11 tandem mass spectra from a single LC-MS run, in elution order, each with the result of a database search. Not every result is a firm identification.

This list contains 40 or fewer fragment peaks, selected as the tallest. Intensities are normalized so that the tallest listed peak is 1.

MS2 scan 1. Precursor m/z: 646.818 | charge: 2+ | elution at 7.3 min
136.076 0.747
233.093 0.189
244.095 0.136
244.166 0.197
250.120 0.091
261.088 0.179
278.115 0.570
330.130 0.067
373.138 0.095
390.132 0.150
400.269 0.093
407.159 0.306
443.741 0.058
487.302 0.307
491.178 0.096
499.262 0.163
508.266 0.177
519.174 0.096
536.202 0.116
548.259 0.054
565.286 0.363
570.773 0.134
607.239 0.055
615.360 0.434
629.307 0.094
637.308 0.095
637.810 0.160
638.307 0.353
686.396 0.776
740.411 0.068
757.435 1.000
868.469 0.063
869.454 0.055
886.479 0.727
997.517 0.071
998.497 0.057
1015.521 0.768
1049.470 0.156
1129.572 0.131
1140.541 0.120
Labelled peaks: 244.166 [y2] | 400.269 [y3] | 487.302 [y4] | 615.360 [y5] | 686.396 [y6] | 757.435 [y7] | 886.479 [y8] | 443.741 [y8++] | 1015.521 [y9] | 508.266 [y9++] | 1129.572 [y10] | 565.286 [y10++] | 278.115 [b2] | 407.159 [b3] | 536.202 [b4] | 607.239 [b5] | 1049.470 [b9] | 740.411 [y7-NH3] | 868.469 [y8-H2O] | 869.454 [y8-NH3] | 997.517 [y9-H2O] | 998.497 [y9-NH3] | 499.262 [y9-H2O++] | 261.088 [b2-NH3] | 390.132 [b3-NH3] | 519.174 [b4-NH3] | 250.120 [a2] | 637.810 [parent-H2O++] | 638.307 [parent-NH3++] | 244.095 [int NE] | 330.130 [int EEA] | 373.138 [int NEE] | 136.076 [imm Y]
Rank 1: YNEEAAQSRPK
Reliability: confident, 99%

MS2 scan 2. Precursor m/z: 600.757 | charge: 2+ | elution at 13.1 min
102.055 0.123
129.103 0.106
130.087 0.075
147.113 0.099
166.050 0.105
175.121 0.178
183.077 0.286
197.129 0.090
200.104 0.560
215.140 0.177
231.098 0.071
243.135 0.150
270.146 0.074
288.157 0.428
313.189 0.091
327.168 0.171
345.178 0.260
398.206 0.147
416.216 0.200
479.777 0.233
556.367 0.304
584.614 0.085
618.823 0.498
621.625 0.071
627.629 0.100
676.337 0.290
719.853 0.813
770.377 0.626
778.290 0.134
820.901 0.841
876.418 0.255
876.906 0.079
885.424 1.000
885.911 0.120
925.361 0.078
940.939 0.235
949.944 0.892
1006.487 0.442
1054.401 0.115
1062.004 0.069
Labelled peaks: 147.113 [y1] | 778.290 [b6] | 925.361 [b7] | 1054.401 [b8] | 129.103 [y1-H2O] | 130.087 [y1-NH3] | 102.055 [imm E]
Rank 1: MMERDDFEK
Reliability: probable, 90%

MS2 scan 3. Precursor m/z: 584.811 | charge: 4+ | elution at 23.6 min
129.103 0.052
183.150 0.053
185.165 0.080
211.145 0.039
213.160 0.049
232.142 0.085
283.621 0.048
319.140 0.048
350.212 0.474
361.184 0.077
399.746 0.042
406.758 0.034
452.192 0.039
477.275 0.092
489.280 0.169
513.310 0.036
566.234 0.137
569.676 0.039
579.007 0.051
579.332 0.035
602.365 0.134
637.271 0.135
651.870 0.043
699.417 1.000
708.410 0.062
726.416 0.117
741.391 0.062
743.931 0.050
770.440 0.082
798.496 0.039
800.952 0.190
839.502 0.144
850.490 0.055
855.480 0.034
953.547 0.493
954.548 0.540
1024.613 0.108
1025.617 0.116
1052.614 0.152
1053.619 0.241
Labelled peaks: 651.870 [y11++] | 708.410 [y12++] | 743.931 [y13++] | 800.952 [y14++] | 850.490 [y15++] | 452.192 [b4] | 566.234 [b5] | 283.621 [b5++] | 637.271 [b6] | 319.140 [b6++] | 129.103 [y1-H2O]
Rank 1: HAENNAVNAIEEAKKKAEEIK
Reliability: probable, 90%
Probably co-isolated: VLLREDLNVPLKEGR (3+), giving 213.160 [b2] | 232.142 [y2] | 361.184 [y3] | 489.280 [y4] | 602.365 [y5] | 699.417 [y6] | 726.416 [b6] | 839.502 [b7] | 953.547 [b8] | 1025.617 [y9] | 1052.614 [b9]

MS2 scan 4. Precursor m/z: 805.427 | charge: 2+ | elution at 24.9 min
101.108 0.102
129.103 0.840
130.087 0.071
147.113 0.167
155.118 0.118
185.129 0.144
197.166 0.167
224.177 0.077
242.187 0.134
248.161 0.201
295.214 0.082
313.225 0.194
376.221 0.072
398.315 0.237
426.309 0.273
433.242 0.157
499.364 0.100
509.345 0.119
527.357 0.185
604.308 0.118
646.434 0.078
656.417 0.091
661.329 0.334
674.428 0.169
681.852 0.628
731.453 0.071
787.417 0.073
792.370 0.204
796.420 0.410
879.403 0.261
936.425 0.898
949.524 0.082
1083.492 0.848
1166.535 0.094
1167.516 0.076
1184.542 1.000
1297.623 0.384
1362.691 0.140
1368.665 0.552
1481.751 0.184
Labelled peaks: 147.113 [y1] | 248.161 [y2] | 376.221 [y4] | 433.242 [y5] | 604.308 [y7] | 661.329 [y8] | 792.370 [y9] | 879.403 [y10] | 936.425 [y11] | 1083.492 [y12] | 1184.542 [y13] | 1297.623 [y14] | 1368.665 [y15] | 1481.751 [y16] | 242.187 [b2] | 313.225 [b3] | 426.309 [b4] | 527.357 [b5] | 674.428 [b6] | 731.453 [b7] | 949.524 [b9] | 1362.691 [b15] | 681.852 [b15++] | 129.103 [y1-H2O] | 130.087 [y1-NH3] | 1166.535 [y13-H2O] | 1167.516 [y13-NH3] | 224.177 [b2-H2O] | 295.214 [b3-H2O] | 509.345 [b5-H2O] | 656.417 [b6-H2O] | 101.108 [a1] | 398.315 [a4] | 499.364 [a5] | 646.434 [a6] | 796.420 [parent-H2O++] | 185.129 [int LA]
Rank 1: KLALTFGSMGGNGGATK
Reliability: confident, 99%

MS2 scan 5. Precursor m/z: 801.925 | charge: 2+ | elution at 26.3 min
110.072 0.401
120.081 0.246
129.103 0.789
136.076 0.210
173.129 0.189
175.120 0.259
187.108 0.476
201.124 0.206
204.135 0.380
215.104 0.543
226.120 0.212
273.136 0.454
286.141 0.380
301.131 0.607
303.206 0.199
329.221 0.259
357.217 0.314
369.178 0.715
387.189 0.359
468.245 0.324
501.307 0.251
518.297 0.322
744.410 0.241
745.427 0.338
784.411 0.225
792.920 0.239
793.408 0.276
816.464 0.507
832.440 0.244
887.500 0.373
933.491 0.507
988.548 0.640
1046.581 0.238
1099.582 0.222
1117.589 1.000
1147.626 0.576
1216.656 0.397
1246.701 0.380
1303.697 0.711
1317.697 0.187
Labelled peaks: 204.135 [y2] | 303.206 [y3] | 518.297 [y5] | 745.427 [y7] | 816.464 [y8] | 887.500 [y9] | 988.548 [y10] | 1117.589 [y11] | 1216.656 [y12] | 1317.697 [y13] | 744.410 [y15++] | 215.104 [b2] | 286.141 [b3] | 387.189 [b4] | 129.103 [y1-H2O] | 1099.582 [y11-H2O] | 369.178 [b4-H2O] | 468.245 [b5-H2O] | 187.108 [a2] | 792.920 [parent-H2O++] | 793.408 [parent-NH3++] | 173.129 [int TV-CO] | 201.124 [int TV]
Rank 1: DVATVETAANLSQVGK
Reliability: confident, 99%
Probably co-isolated: VSGIVTLTTTEPTGVK (2+), giving 357.217 [b4] | 501.307 [y5] | 832.440 [y8] | 933.491 [y9] | 1046.581 [y10] | 1147.626 [y11] | 1246.701 [y12]

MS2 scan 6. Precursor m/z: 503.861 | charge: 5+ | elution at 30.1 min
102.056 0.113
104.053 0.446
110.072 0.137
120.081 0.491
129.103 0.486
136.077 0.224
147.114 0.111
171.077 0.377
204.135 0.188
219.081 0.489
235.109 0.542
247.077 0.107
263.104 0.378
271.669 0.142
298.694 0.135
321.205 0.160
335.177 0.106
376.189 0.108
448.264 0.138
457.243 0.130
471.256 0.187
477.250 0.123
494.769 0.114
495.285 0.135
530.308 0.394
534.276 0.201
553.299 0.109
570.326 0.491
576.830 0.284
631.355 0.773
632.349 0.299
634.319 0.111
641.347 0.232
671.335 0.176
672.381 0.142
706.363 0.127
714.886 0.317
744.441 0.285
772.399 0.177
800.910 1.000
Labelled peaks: 147.114 [y1] | 204.135 [y2] | 335.177 [y3] | 448.264 [y4] | 576.830 [y10++] | 641.347 [y11++] | 714.886 [y12++] | 772.399 [y13++] | 800.910 [y14++] | 534.276 [y14+++] | 471.256 [b4] | 570.326 [b5] | 129.103 [y1-H2O] | 530.308 [y5-NH3] | 632.349 [y11-H2O++] | 706.363 [y12-NH3++] | 553.299 [b5-NH3] | 219.081 [int DM-CO] | 235.109 [int YA] | 247.077 [int DM] | 263.104 [int DF] | 457.243 [int NKDV] | 102.056 [imm E] | 104.053 [imm M] | 120.081 [imm F] | 136.077 [imm Y]
Rank 1: LNKDVVDMGDFEYAKDKVLMGK
Reliability: confident, 99%

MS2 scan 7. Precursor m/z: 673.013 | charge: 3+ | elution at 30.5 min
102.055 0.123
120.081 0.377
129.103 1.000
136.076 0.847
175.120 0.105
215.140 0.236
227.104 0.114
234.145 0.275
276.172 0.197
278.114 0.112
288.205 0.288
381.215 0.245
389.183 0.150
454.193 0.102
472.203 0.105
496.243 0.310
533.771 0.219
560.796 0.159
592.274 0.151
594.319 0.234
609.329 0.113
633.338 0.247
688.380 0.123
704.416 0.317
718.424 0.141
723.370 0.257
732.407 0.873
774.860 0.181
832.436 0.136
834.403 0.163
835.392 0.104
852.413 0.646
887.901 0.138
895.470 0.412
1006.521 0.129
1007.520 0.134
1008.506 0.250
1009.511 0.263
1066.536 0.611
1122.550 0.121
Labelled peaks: 234.145 [y2] | 381.215 [y3] | 496.243 [y4] | 609.329 [y5] | 723.370 [y6] | 852.413 [y7] | 1008.506 [y9] | 1122.550 [y10] | 633.338 [b5] | 732.407 [b6] | 895.470 [b7] | 1009.511 [b8] | 1066.536 [b9] | 533.771 [b9++] | 834.403 [y7-H2O] | 835.392 [y7-NH3] | 704.416 [a6] | 276.172 [int FK] | 278.114 [int YN] | 472.203 [int ENID] | 102.055 [imm E] | 120.081 [imm F] | 136.076 [imm Y]
Rank 1: IDRFTVYNGVENIDFKS
Reliability: confident, 99%

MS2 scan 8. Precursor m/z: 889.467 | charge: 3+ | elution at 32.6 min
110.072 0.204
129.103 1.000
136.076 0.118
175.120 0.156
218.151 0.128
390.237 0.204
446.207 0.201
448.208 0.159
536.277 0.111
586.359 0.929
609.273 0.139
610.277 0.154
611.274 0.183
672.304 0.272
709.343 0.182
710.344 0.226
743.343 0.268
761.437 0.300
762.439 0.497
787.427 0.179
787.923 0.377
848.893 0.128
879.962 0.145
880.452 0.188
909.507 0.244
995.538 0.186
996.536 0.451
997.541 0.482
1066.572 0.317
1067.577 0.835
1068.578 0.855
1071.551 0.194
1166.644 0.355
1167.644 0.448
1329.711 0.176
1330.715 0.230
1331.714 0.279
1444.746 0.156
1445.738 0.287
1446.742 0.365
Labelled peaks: 218.151 [y2] | 787.427 [y14++] | 129.103 [y1-H2O] | 136.076 [imm Y]
Rank 1: SASYDAKVIGTDEETDLALLKIDAK
Reliability: possible, 60%
Could also be: other [possible, 40%]

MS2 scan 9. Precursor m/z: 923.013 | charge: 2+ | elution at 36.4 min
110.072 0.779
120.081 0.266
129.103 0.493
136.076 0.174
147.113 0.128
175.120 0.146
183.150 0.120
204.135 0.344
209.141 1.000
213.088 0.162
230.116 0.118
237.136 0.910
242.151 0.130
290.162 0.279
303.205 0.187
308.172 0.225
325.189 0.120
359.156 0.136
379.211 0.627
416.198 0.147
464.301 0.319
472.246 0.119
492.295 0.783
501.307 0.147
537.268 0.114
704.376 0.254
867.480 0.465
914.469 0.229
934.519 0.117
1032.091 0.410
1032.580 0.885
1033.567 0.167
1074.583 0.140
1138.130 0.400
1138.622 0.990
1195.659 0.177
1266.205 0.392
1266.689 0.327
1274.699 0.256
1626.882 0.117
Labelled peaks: 147.113 [y1] | 1074.583 [y9] | 1274.699 [y11] | 230.116 [b2] | 359.156 [b3] | 472.246 [b4] | 129.103 [y1-H2O] | 213.088 [b2-NH3] | 867.480 [b8-NH3]
Rank 1: TQELVSLLEESEALRK
Reliability: probable, 90%
Probably co-isolated: HVAALPDPVGAIETQWQRPNGLLVGK (3+), giving 204.135 [y2] | 237.136 [b2] | 303.205 [y3] | 308.172 [b3] | 379.211 [b4] | 492.295 [b5] | 704.376 [b7]

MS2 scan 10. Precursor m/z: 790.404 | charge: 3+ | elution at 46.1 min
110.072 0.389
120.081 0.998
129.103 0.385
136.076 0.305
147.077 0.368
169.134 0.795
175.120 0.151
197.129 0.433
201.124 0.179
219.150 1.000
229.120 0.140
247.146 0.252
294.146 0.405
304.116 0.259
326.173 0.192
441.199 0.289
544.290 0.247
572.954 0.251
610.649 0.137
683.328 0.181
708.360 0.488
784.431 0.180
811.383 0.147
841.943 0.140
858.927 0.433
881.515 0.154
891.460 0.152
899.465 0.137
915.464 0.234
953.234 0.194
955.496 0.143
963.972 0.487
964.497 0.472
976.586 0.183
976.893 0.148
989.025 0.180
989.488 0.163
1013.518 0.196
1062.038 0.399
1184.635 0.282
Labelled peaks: 147.077 [y1] | 294.146 [y2] | 544.290 [y4] | 1184.635 [y10] | 841.943 [y14++] | 899.465 [y15++] | 963.972 [y16++] | 1013.518 [y17++] | 1062.038 [y18++] | 708.360 [y18+++] | 247.146 [b2] | 219.150 [a2] | 169.134 [int VP-CO] | 197.129 [int VP] | 201.124 [int VE-CO] | 229.120 [int VE] | 326.173 [int PVE] | 441.199 [int PVED] | 683.328 [int PVEDLE] | 110.072 [imm H] | 120.081 [imm F] | 136.076 [imm Y]
Rank 1: FVPVEDLEQQGYGHLLHLFQ
Reliability: probable, 90%

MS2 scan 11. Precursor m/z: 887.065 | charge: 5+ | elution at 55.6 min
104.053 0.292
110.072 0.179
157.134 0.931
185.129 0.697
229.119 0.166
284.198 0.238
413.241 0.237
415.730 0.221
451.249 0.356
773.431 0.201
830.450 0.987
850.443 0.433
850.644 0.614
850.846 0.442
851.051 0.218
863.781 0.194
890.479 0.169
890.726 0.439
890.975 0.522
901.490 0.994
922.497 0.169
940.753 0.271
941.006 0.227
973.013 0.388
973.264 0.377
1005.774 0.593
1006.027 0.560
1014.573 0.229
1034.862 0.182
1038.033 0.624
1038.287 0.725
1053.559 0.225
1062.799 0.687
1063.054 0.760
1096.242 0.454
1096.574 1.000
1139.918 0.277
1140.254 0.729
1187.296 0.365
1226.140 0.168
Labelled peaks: 773.431 [y7] | 830.450 [y8] | 415.730 [y8++] | 901.490 [y9] | 451.249 [y9++] | 1014.573 [y10] | 922.497 [y18++] | 185.129 [b2] | 284.198 [b3] | 413.241 [b4] | 1226.140 [b21++] | 1096.242 [b29+++] | 1139.918 [b30+++] | 157.134 [a2] | 104.053 [imm M] | 110.072 [imm H] | 1096.574 [b29+++ M+1] | 1140.254 [b30+++ M+1]
Rank 1: AIVEMETVPKEVVEDVLREFHHALVTGQEMIAGGQDAVKR
Reliability: probable, 90%

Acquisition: The study's record names Nitratidesulfovibrio vulgaris str. Hildenborough and Methanococcus maripaludis S2. Sample details: material: whole cells; medium: CCMA medium, anaerobic, 37 °C; time: stationary phase. Digestion of the proteins employed trypsin. The measurements used Orbitrap Exploris 480 as the mass spectrometer and HCD for fragmentation.